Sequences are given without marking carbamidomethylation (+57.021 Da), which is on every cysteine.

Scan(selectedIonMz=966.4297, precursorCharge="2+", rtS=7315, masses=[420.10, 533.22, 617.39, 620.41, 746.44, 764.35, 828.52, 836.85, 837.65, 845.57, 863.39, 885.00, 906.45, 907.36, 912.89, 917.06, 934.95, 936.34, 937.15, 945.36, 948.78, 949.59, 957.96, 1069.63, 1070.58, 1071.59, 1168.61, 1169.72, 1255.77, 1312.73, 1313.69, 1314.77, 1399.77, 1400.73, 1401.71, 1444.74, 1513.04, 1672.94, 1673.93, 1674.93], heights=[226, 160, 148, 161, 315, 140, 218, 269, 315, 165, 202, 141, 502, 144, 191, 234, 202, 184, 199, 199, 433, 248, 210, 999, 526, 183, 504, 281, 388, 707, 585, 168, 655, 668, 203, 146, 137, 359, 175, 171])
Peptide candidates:
  CVCLSGSVYCEEIDIK [99%]
Modifications: only the fixed ones | Formula: C80H130N20O29S3 | Calculated mass: 1930.8475 Da | Share of listed intensity explained: 71% | Cleavages seen: 11 of 15 | Order not shown by the fragments: C1-V2, I13-K16
Peaks accounted for: 1069.63 (y8+); 1312.73 (y11+); 1400.73 (y12+ iso1); 1399.77 (y12+); 1313.69 (y11+ iso1); 1070.58 (y8+ iso1); 1168.61 (y9+); 906.45 (y7+); 1255.77 (y10+); 1672.94 (y14+); 746.44 (y6+); 1169.72 (y9+ iso1); 836.85 (y14++); 420.10 (b3+); 863.39 (b8+); 1673.93 (y14+ iso1); 845.57 (b8-H2O+); 620.41 (b5+); 533.22 (b4+); 617.39 (y5+); 1444.74 (b12+); 907.36 (y7+ iso1); 764.35 (b7+); 1513.04 (y13+)

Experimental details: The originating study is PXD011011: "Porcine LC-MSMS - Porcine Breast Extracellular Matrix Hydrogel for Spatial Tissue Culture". The material is from Sus scrofa domesticus. Experimental condition: material: decellularized breast fatty tissue extracellular matrix. Proteolysis was carried out with trypsin. The peptides were measured on LTQ Orbitrap Elite. The fragment scans are low resolution (about ±0.5 m/z).